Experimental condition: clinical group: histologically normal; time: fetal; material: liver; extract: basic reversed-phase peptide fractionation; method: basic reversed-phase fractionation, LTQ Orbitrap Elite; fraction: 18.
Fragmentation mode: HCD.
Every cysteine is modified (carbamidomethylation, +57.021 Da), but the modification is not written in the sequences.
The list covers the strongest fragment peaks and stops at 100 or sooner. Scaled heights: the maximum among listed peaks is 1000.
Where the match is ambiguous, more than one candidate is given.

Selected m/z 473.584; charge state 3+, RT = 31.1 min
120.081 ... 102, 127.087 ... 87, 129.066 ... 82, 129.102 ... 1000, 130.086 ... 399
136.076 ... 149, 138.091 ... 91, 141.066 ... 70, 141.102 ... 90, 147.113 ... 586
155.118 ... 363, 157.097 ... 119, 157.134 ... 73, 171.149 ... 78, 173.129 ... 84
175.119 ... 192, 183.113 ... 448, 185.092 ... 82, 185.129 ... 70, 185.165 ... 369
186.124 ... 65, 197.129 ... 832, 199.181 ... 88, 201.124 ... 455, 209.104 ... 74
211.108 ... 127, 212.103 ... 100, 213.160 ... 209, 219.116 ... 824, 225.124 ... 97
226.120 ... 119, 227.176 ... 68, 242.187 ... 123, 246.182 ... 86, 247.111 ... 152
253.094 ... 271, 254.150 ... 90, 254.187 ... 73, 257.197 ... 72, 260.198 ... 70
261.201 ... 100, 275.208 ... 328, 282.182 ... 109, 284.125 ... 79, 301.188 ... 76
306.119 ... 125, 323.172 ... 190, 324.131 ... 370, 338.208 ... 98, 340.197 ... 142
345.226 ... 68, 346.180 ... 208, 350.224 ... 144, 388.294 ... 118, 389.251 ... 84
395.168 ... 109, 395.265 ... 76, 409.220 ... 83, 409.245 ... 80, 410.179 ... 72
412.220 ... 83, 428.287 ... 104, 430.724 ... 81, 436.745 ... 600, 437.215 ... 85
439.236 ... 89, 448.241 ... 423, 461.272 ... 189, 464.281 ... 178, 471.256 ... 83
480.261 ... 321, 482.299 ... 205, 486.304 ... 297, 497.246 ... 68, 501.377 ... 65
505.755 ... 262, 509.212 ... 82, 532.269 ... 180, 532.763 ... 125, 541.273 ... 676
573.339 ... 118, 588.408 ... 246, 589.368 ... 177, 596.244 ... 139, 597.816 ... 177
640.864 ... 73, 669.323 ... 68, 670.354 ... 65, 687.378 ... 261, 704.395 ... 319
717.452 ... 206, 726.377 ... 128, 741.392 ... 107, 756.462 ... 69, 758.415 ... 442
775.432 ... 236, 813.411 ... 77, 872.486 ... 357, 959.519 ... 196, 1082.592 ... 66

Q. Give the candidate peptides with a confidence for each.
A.
1. [Gln->pyro-Glu]-QLLADHANSPNKK (confident)

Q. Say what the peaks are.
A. 129.102 y1-H2O+; 197.129 a2+; 541.273 y10++; 147.113 y1+; 758.415 y7+; 448.241 y8++; 130.086 y1-NH3+; 324.131 internal ADH; 275.208 y2+; 486.304 y4+; 505.755 y9++; 687.378 y6+; 532.269 y10-H2O++; 597.816 y11++; 340.197 internal PNK; 532.763 y10-NH3++; 573.339 y5+; 395.168 internal ADHA; 741.392 y7-NH3+; 338.208 b3+; 225.124 b2+; 439.236 y8-H2O++; 437.215 internal LADH; 389.251 y3+; 409.245 b4+; 410.179 internal HANS; 257.197 y2-H2O+; 497.246 y9-NH3++; 670.354 y6-NH3+

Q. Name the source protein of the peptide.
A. Trifunctional enzyme subunit alpha, mitochondrial (HADHA, P40939), residues 748 to 760.